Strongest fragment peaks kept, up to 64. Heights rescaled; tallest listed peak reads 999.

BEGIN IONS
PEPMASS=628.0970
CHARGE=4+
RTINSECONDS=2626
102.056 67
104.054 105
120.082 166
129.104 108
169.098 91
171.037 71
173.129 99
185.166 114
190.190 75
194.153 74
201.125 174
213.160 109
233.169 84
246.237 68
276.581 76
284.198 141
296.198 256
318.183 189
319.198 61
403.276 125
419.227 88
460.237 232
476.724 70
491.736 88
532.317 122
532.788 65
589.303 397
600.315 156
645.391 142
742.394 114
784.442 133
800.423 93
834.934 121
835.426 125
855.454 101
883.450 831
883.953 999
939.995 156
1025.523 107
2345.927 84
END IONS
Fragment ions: y3 = 319.198 | y6 = 600.315 | y8 = 784.442 | y17^2 = 834.934 | y18^2 = 883.450 | y18^3 = 589.303 | y19^2 = 939.995 | b2 = 201.125 | y1-H2O = 129.104 | b3-H2O = 296.198 | a2 = 173.129 | int. PA = 169.098 | int. GLL = 284.198 | int. LFG = 318.183 | imm. E = 102.056 | imm. F = 120.082 | y18^2 iso1 = 883.953
Peptide call: LSLFGLLPADAREEAAAALSGHTAK
ID confidence: probable, 90%
Elemental formula: C111H181N31O35
Monoisotopic mass: 2508.3336 Da
Mass error: +10.1 ppm
Bond coverage: 7 of 24
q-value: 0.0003
Order not fixed by the main ion series: L1-S2, L3-L6, A9-A17, A18-L19, S20-H22, T23-K25

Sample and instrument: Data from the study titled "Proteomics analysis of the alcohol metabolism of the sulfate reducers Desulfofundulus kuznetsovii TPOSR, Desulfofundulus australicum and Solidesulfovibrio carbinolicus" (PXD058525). Cleaved with trypsin. Data were collected with HCD fragmentation on Orbitrap Exploris 480.